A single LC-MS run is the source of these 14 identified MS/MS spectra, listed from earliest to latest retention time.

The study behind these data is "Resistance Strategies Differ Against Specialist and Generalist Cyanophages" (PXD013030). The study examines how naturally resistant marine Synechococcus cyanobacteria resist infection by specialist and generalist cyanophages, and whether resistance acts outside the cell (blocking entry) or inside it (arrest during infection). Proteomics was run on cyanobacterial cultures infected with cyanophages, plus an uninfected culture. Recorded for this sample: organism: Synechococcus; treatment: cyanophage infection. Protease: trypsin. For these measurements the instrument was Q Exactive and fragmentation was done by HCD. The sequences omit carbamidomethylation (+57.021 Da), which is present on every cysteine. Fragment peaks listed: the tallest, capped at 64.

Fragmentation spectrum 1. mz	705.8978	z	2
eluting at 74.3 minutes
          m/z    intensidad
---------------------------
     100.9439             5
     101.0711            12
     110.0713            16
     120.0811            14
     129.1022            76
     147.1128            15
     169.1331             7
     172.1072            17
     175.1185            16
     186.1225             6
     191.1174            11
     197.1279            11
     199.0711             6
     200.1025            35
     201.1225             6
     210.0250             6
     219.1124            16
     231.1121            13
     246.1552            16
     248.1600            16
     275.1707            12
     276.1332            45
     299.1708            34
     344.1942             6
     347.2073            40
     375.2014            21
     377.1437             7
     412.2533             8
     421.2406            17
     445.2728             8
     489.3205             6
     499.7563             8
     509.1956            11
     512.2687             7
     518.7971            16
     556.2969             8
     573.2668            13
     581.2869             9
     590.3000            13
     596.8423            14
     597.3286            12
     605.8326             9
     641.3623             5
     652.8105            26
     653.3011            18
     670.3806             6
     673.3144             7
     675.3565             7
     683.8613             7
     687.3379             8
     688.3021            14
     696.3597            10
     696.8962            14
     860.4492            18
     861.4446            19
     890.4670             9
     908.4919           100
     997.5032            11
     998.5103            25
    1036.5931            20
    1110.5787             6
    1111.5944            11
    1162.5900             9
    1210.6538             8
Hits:
1. AFGVKPTGHAGLGAK (prob. 99%)
Peak labels:
mz,ion
110.0713,imm(H)
120.0811,imm(F)
129.1022,y1-H2O
147.1128,y1
191.1174,a2
201.1225,y2-NH3
219.1124,b2
275.1707,y3
276.1332,b3
299.1708,internal AGLG
347.2073,a4
375.2014,b4
445.2728,y5
512.2687,b11++
518.7971,y11++
596.8423,y13++
597.3286,b13++
670.3806,y14++
696.8962,parent-H2O++
908.4919,y10
1036.5931,y11

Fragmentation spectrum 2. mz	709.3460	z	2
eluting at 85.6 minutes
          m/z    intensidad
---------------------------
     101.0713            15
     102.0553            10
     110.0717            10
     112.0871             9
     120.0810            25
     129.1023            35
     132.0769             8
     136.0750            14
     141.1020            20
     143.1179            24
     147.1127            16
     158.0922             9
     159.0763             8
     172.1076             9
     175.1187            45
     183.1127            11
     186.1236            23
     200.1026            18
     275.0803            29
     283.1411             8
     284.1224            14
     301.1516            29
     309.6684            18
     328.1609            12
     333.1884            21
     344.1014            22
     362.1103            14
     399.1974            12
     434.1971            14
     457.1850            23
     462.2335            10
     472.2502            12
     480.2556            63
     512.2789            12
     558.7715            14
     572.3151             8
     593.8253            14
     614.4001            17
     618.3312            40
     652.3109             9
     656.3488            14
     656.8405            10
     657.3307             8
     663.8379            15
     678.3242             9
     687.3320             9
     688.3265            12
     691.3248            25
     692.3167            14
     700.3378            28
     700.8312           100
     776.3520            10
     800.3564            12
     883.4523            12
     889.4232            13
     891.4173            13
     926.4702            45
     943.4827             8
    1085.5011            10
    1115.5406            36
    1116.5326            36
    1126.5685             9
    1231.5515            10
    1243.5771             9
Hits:
1. NCSLPLDRETGR (prob. 99%)
Peak labels:
mz,ion
102.0553,imm(E)
112.0871,imm(R-NH3)
158.0922,y1-NH3
175.1187,y1
275.0803,b2
333.1884,y3
344.1014,b3-H2O
362.1103,b3
457.1850,b4-H2O
462.2335,y4
472.2502,y8++
572.3151,y10++
618.3312,y5
700.3378,parent-H2O++
700.8312,parent-NH3++
800.3564,b7
926.4702,y8-NH3
943.4827,y8
1085.5011,b9
1126.5685,y10-NH3
1243.5771,b11

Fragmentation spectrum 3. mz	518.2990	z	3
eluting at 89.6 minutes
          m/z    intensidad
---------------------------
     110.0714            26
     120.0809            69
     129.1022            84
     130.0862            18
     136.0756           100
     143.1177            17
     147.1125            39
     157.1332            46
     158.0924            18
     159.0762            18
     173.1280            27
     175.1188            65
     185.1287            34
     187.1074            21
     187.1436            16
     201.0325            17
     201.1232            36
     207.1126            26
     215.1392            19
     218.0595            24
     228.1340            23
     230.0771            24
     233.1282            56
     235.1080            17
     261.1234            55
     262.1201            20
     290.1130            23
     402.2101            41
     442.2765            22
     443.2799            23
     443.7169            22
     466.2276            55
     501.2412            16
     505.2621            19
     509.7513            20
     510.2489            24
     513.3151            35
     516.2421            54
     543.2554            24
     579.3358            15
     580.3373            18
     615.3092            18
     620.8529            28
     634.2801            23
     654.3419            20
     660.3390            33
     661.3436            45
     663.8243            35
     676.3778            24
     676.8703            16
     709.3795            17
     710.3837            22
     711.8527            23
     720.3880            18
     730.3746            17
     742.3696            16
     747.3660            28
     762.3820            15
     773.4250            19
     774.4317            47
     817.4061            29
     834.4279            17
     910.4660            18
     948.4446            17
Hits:
1. LAQTLEQQKPQLR (prob. 90%)
Peak labels:
mz,ion
157.1332,a2
158.0924,y1-NH3
175.1188,y1
185.1287,b2
513.3151,y4
620.8529,y10++
676.3778,y11-NH3++

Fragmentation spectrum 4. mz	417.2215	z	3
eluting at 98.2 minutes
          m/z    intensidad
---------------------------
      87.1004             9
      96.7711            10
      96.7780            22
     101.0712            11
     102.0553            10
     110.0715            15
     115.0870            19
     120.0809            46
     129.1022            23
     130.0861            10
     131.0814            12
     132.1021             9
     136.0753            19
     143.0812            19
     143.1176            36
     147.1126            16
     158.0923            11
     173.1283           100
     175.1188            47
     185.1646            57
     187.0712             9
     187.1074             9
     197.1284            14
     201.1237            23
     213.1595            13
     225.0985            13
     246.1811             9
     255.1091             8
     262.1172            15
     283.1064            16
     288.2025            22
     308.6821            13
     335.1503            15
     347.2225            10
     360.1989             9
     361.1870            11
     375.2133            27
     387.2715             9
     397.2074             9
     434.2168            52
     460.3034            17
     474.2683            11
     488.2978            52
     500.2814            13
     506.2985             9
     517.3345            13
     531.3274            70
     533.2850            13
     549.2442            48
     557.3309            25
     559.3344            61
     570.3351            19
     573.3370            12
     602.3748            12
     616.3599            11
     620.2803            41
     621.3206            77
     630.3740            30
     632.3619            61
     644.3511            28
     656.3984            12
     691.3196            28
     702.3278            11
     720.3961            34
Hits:
1. RAFIAAADVCR (prob. 99%)
Peak labels:
mz,ion
120.0809,imm(F)
158.0923,y1-NH3
175.1188,y1
335.1503,y2
347.2225,a3
375.2133,b3
434.2168,y3
460.3034,a4
488.2978,b4
549.2442,y4
559.3344,b5
602.3748,a6
620.2803,y5
630.3740,b6
691.3196,y6

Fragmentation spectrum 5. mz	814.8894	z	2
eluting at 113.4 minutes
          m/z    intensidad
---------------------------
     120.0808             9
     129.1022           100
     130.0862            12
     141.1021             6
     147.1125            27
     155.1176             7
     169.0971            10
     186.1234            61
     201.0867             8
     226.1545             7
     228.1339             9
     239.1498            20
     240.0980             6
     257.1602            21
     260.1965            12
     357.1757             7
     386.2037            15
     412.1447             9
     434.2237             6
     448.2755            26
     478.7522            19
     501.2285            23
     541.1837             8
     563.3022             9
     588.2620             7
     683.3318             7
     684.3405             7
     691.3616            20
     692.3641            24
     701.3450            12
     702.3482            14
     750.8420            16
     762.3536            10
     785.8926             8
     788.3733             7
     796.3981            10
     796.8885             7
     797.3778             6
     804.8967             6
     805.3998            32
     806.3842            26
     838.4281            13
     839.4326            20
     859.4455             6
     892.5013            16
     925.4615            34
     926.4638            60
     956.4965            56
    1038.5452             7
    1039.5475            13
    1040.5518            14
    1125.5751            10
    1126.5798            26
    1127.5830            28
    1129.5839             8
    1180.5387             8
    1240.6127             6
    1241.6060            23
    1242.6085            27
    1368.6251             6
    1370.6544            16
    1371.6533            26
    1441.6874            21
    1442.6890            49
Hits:
1. KPGTCSVNGFFGTEK (prob. 90%)
Peak labels:
mz,ion
120.0808,imm(F)
129.1022,y1-H2O
130.0862,y1-NH3
147.1125,y1
226.1545,b2
434.2237,y4
750.8420,y14++
806.3842,parent-NH3++

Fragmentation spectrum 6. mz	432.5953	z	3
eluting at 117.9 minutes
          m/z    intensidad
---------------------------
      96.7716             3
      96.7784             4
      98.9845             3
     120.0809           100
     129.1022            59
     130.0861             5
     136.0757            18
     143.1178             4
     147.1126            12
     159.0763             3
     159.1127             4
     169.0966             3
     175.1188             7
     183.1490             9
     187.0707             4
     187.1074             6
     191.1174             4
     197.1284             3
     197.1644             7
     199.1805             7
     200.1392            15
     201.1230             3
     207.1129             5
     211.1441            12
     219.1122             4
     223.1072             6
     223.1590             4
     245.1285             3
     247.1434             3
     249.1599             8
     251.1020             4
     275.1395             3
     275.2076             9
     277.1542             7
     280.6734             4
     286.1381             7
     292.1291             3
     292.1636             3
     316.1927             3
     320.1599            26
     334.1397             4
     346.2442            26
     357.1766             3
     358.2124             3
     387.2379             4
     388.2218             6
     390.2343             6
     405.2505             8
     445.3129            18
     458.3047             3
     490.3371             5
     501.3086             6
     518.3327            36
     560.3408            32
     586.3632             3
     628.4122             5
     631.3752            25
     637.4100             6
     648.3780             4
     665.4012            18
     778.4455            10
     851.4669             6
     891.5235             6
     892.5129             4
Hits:
1. KYLLFADVAKK (prob. 99%)
Peak labels:
mz,ion
120.0809,imm(F)
129.1022,y1-H2O
130.0861,y1-NH3
136.0757,imm(Y)
147.1126,y1
159.0763,internal AD-CO
187.0707,internal AD
191.1174,internal FA-CO
200.1392,internal AK
219.1122,internal FA
223.1590,y4++
249.1599,internal YL-CO
275.1395,b2-NH3
275.2076,y2
277.1542,internal YL
280.6734,y5++
286.1381,internal ADV
292.1636,b2
316.1927,y6++
334.1397,internal FAD
346.2442,y3
357.1766,internal ADVA
387.2379,b3-H2O
388.2218,b3-NH3
405.2505,b3
445.3129,y4
490.3371,a4
501.3086,b4-NH3
518.3327,b4
560.3408,y5
631.3752,y6
637.4100,a5
648.3780,b5-NH3
665.4012,b5
778.4455,y7
851.4669,b7
891.5235,y8

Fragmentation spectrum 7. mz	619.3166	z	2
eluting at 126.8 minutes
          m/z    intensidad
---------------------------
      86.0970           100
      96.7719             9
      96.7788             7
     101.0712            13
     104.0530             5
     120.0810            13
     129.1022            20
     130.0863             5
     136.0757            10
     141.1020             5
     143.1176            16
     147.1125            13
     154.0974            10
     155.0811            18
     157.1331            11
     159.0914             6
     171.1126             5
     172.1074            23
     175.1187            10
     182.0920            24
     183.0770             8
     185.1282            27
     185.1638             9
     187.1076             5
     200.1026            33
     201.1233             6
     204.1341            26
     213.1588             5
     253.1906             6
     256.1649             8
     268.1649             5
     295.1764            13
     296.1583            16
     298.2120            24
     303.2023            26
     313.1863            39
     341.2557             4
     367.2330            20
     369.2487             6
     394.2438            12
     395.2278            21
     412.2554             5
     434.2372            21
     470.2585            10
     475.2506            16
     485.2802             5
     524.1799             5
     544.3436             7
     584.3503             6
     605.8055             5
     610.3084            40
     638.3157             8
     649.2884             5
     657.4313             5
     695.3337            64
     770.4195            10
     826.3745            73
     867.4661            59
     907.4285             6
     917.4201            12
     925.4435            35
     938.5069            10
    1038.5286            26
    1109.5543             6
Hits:
1. QALVMGYGDVGK (prob. 99%)
Peak labels:
mz,ion
86.0970,imm(L/I)
101.0712,a1
104.0530,imm(M)
129.1022,y1-H2O
130.0863,y1-NH3
136.0757,imm(Y)
147.1125,y1
157.1331,internal AL-CO
172.1074,a2
182.0920,b2-H2O
183.0770,b2-NH3
185.1282,internal AL
185.1638,internal LV-CO
187.1076,y2-NH3
200.1026,b2
204.1341,y2
213.1588,internal LV
295.1764,b3-H2O
296.1583,b3-NH3
303.2023,y3
313.1863,b3
394.2438,b4-H2O
395.2278,b4-NH3
412.2554,b4
475.2506,y5
610.3084,parent-H2O++
638.3157,y6
695.3337,y7
826.3745,y8
907.4285,y9-H2O
917.4201,b9-H2O
925.4435,y9
1038.5286,y10
1109.5543,y11

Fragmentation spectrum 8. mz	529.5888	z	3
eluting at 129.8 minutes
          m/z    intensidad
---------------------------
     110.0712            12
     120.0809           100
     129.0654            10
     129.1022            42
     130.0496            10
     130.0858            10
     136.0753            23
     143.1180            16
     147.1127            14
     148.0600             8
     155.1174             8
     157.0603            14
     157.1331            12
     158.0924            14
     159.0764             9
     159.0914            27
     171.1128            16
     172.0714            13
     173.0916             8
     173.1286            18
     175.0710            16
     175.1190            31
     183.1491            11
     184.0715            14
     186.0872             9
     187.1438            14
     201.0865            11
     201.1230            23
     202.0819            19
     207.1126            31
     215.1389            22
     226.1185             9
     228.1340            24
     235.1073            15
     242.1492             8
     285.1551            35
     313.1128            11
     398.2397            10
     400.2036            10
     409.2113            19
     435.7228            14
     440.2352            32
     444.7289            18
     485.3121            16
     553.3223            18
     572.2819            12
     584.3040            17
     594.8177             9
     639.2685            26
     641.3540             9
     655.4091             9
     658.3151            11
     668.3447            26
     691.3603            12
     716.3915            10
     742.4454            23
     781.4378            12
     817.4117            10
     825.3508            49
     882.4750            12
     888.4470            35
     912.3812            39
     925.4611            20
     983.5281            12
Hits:
1. DSQLCTTLDLGAHR (prob. 99%)
Peak labels:
mz,ion
110.0712,imm(H)
158.0924,y1-NH3
175.0710,a2
175.1190,y1
313.1128,b3-H2O
440.2352,y4
553.3223,y5
572.2819,y10++
668.3447,y6
781.4378,y7
882.4750,y8
983.5281,y9

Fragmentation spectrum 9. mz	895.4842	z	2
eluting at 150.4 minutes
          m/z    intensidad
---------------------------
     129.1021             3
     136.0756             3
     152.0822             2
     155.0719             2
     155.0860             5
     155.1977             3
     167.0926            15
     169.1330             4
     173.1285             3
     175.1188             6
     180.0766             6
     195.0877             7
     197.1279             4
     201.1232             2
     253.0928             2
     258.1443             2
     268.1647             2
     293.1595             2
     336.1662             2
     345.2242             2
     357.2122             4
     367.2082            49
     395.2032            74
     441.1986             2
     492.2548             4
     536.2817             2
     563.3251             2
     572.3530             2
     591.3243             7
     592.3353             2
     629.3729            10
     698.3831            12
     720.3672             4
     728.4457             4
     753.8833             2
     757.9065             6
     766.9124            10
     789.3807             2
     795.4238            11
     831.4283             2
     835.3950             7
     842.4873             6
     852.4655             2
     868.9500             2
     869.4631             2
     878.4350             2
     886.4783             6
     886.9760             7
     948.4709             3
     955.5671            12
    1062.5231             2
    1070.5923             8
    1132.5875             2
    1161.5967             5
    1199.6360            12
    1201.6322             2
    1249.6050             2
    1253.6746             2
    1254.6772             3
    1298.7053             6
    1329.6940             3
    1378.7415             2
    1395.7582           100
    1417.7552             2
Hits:
1. SLGHPVEDLNVGGGLGIR (prob. 99%)
Peak labels:
mz,ion
167.0926,internal GH-CO
169.1330,internal PV-CO
173.1285,a2
175.1188,y1
195.0877,internal GH
197.1279,internal PV
201.1232,b2
258.1443,b3
345.2242,y3
367.2082,a4
395.2032,b4
441.1986,internal PVED
492.2548,b5
572.3530,y6
591.3243,b6
629.3729,y7
698.3831,y14++
720.3672,b7
728.4457,y8
757.9065,y15-H2O++
766.9124,y15++
795.4238,y16++
835.3950,b8
842.4873,y9
886.4783,parent-H2O++
886.9760,parent-NH3++
948.4709,b9
955.5671,y10
1062.5231,b10
1070.5923,y11
1161.5967,b11
1199.6360,y12
1298.7053,y13
1378.7415,y14-NH3
1395.7582,y14

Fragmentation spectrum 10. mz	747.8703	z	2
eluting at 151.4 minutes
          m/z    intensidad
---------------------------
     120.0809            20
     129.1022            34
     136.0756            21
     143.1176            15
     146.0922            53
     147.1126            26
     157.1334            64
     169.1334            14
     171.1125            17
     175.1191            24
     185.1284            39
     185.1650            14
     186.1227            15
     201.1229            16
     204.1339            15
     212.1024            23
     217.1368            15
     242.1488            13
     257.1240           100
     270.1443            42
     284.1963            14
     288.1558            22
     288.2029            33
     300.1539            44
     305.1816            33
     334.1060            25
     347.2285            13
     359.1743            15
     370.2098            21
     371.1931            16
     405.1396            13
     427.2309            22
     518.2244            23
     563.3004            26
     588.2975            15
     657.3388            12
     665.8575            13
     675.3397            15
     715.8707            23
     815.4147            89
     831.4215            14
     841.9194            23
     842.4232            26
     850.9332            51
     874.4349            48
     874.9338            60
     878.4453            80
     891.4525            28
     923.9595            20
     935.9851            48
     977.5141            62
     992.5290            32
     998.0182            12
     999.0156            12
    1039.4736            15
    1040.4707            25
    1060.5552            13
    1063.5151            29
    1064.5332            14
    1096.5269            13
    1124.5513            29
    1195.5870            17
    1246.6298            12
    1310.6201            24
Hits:
1. ALDAM[Oxidation]VDTVTDSLK (prob. 99%)
Peak labels:
mz,ion
129.1022,y1-H2O
147.1126,y1
157.1334,a2
185.1284,b2
300.1539,b3
334.1060,internal DAM[Oxidation]
347.2285,y3
371.1931,b4
518.2244,b5
563.3004,y5
715.8707,parent-CH4SO++
878.4453,y8
977.5141,y9
1060.5552,y10-CH4SO
1124.5513,y10
1195.5870,y11
1310.6201,y12

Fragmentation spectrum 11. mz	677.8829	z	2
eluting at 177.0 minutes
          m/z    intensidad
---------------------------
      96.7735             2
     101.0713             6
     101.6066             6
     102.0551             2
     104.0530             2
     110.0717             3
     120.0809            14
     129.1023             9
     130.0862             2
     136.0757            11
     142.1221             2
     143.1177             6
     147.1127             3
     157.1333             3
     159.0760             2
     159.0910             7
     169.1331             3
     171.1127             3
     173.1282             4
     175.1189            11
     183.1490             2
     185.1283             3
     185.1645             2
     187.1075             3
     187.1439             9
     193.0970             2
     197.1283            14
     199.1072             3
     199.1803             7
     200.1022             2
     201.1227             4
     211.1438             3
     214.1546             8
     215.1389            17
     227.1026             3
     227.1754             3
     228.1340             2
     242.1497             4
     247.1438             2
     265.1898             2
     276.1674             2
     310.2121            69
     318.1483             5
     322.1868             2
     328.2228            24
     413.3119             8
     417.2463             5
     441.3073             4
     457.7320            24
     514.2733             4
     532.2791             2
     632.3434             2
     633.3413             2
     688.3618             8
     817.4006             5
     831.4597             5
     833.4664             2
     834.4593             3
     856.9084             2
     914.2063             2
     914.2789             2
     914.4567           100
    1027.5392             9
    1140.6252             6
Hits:
1. LTLLPEGVDLER (prob. 99%)
Peak labels:
mz,ion
102.0551,imm(E)
175.1189,y1
183.1490,internal LP-CO
187.1439,a2
197.1283,b2-H2O
199.1072,internal PE-CO
199.1803,internal LL-CO
211.1438,internal LP
215.1389,b2
227.1026,internal PE
227.1754,internal LL
310.2121,b3-H2O
328.2228,b3
413.3119,a4
417.2463,y3
441.3073,b4
457.7320,y8++
514.2733,y9++
688.3618,y6
817.4006,y7
914.4567,y8
1027.5392,y9
1140.6252,y10

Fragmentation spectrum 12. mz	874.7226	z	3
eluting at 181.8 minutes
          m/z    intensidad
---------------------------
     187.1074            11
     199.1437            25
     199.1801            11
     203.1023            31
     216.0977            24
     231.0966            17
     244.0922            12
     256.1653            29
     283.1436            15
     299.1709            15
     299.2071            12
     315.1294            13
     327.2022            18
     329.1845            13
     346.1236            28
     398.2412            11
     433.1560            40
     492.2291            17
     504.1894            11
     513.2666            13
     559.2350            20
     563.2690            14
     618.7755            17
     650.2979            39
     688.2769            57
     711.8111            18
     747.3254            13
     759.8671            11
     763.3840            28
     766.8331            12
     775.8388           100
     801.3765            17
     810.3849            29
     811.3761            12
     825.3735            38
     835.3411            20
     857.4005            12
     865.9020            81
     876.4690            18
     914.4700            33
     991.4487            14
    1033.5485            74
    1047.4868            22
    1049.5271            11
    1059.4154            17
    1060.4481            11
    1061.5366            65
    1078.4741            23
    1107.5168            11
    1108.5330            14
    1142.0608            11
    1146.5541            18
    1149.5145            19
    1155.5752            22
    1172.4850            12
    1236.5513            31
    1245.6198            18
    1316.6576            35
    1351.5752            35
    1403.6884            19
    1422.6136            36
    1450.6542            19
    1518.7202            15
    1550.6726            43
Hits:
1. SQIADDDQDAISDDAGELLSASEEK (prob. 90%)
Peak labels:
mz,ion
203.1023,y3++
216.0977,b2
329.1845,b3
492.2291,y4
563.2690,y5
650.2979,y6
763.3840,y7
876.4690,y8
1059.4154,b10
1450.6542,y14

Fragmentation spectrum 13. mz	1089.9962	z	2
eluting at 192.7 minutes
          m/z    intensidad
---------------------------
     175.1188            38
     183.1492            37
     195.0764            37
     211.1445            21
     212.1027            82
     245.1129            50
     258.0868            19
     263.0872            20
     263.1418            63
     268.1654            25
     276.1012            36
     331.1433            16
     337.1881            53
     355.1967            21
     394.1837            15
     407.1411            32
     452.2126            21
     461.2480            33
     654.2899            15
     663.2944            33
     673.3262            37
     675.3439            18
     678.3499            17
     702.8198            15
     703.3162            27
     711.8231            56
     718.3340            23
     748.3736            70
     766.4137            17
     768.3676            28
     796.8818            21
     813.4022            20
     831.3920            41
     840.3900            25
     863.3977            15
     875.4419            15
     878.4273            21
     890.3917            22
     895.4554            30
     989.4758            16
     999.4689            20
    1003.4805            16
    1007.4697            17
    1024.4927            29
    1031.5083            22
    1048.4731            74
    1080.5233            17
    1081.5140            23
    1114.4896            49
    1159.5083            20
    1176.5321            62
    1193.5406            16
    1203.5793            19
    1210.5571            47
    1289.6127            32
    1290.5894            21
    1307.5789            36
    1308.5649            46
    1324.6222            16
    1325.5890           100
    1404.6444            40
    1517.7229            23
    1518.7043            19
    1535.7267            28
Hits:
1. MALGSSDLDIQGCIDEAVER (prob. 90%)
Peak labels:
mz,ion
175.1188,y1
331.1433,internal GCI
702.8198,y12++
718.3340,y6
813.4022,y7-H2O
890.3917,b9
1003.4805,b10
1024.4927,y19++
1048.4731,y9
1159.5083,y10-NH3
1176.5321,y10
1289.6127,y11
1404.6444,y12
1517.7229,y13

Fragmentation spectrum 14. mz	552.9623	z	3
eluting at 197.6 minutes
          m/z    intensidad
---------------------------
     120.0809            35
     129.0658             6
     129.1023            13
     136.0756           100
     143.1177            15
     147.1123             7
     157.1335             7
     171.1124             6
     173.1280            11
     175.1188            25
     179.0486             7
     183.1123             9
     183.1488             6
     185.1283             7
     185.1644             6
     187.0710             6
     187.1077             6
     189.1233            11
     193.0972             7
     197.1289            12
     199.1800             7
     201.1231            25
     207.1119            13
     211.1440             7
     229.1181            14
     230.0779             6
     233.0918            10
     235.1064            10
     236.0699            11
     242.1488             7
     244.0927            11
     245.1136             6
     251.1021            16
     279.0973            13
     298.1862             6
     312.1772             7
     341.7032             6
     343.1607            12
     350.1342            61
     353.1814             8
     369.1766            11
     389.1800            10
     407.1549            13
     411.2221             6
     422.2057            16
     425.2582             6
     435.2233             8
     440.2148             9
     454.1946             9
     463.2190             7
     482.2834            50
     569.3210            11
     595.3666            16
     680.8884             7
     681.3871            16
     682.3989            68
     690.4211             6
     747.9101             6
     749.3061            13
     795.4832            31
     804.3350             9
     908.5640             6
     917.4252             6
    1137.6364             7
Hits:
1. YDQLNDLLSLGLHR (prob. 99%)
Peak labels:
mz,ion
136.0756,imm(Y)
143.1177,internal LG-CO
171.1124,internal LG
173.1280,internal LS-CO
175.1188,y1
183.1123,internal LS-H2O
201.1231,internal LS
229.1181,internal DL
230.0779,internal ND
242.1488,internal QL
244.0927,internal DQ
251.1021,a2
279.0973,b2
298.1862,y5++
312.1772,y2
341.7032,y6++
343.1607,internal LND
407.1549,b3
425.2582,y3
482.2834,y4
569.3210,y10++
595.3666,y5
680.8884,y12-H2O++
682.3989,y6
749.3061,b6
795.4832,y7
908.5640,y8
1137.6364,y10